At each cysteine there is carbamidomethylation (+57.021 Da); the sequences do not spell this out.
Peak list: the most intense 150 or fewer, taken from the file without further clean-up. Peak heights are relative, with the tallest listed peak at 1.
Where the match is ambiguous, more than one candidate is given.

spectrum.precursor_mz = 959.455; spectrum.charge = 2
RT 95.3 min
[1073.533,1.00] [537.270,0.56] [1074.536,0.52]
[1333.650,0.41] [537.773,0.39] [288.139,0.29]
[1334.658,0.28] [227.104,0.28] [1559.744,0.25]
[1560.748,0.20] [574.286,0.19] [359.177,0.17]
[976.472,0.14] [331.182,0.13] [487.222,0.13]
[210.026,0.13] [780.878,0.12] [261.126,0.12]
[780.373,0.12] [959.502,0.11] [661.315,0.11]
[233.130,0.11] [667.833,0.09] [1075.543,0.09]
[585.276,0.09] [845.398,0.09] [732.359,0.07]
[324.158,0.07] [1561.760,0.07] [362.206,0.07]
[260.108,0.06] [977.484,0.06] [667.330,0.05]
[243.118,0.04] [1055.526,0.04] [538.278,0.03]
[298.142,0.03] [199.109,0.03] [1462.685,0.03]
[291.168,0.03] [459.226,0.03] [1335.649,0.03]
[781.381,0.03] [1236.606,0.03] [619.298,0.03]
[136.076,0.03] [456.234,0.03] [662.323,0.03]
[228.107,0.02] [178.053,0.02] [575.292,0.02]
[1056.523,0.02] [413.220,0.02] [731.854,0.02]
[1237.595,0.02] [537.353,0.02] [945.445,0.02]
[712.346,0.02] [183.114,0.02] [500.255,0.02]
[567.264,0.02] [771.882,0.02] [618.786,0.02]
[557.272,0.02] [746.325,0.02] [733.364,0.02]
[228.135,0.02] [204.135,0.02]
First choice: VGMAPEPYPPFASPDASGK
Estimated confidence: 99%
Other possibilities: nothing close
Modified residues: none; Formula: C87H128N20O27S; Bond coverage: 13 of 18; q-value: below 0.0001; Measured neutral mass: 1916.895 Da; Residues whose order the peaks leave open: V1-M3, P10-F11, P14-D15, G18-K19
Peak annotations: 204.135: y2 +GK, 291.168: y3 +S, 362.206: y4 +A, 574.286: y6 +PD, 661.315: y7 +S, 732.359: y8 +A, 976.472: y10 +PF, 1073.533: y11 +P, 537.270: y11^2+, 1236.606: y12 +Y, 1333.650: y13 +P, 667.330: y13^2+, 1462.685: y14 +E, 731.854: y14^2+, 1559.744: y15 +P, 780.373: y15^2+, 288.139: b3 +VGM, 359.177: b4 +A, 456.234: b5 +P, 585.276: b6 +E, 845.398: b8 +PY, 459.226: y5-H2O, 1055.526: y11-H2O, 567.264: b6-H2O, 331.182: a4, 199.109: internal-PE-CO, 227.104: internal-PE, 233.130: internal-PY-CO, 260.108: internal-GMA, 261.126: internal-PY, 298.142: internal-APE, 324.158: internal-PEP, 413.220: internal-PPFA, 487.222: internal-PEPY, 500.255: internal-PPFAS, 136.076: Imm-Y, 228.107: internal-PE isotope, 537.773: y11^2+ isotope, 538.278: y11^2+ 2nd isotope, 575.292: y6 isotope, 662.323: y7 isotope, 733.364: y8 isotope, 780.878: y15^2+ isotope, 781.381: y15^2+ 2nd isotope, 977.484: y10 isotope, 1056.523: y11-H2O isotope, 1074.536: y11 isotope, 1075.543: y11 2nd isotope, 1334.658: y13 isotope, 1560.748: y15 isotope, 1561.760: y15 2nd isotope

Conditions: The peptides result from digestion with trypsin. What were the spectra measured on? Q Exactive.